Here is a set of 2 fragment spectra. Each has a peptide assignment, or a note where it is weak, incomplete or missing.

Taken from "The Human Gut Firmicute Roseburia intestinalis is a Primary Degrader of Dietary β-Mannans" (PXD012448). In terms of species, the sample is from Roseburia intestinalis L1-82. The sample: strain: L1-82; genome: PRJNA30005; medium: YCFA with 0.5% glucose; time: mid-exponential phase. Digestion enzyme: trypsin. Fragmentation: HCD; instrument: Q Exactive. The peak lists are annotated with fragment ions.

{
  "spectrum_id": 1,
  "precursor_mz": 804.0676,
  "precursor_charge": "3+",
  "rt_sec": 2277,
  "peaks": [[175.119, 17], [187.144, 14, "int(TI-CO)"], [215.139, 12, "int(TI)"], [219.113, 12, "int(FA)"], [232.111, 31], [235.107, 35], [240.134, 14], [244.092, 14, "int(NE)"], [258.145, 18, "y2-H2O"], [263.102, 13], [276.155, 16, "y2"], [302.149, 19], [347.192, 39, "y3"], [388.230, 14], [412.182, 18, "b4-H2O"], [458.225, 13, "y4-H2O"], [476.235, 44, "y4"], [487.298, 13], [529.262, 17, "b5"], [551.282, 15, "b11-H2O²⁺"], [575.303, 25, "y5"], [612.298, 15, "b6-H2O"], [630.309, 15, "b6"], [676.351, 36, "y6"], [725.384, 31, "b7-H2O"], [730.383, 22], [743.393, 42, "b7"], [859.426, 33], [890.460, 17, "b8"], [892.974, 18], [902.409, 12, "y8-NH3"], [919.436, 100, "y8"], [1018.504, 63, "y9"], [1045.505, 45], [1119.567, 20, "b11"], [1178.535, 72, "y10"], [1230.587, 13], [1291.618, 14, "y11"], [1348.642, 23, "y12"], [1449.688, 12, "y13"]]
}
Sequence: EGKDVTIFATGLC[Carbamidomethyl]VNETVEAEK, confident, 99%
From protein: 1-deoxy-D-xylulose-5-phosphate synthase (dxs_1, C7GFA2)
Location: 191-212
Taxon: Roseburia intestinalis

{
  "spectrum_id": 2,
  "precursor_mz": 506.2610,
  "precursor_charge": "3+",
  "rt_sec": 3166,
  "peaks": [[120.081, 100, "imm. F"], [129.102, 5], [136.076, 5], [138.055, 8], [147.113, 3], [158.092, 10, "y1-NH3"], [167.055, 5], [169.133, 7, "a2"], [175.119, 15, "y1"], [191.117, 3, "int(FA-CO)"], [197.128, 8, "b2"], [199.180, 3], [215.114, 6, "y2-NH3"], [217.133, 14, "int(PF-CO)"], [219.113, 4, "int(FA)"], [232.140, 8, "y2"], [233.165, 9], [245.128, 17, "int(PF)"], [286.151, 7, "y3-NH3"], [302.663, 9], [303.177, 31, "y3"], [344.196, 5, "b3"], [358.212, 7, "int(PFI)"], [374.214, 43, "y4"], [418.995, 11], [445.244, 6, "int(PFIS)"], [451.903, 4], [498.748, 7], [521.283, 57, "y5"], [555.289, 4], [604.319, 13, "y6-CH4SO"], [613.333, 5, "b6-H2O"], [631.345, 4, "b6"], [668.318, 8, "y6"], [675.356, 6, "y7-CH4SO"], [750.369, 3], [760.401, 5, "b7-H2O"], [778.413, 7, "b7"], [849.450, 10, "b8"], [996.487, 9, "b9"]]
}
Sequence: VPFISSFAM[Oxidation]FAAGR, leaning, 65%; VPFVSTFAM[Oxidation]FAAGR, doubtful, 35%
Another sequence also explains some of the peaks.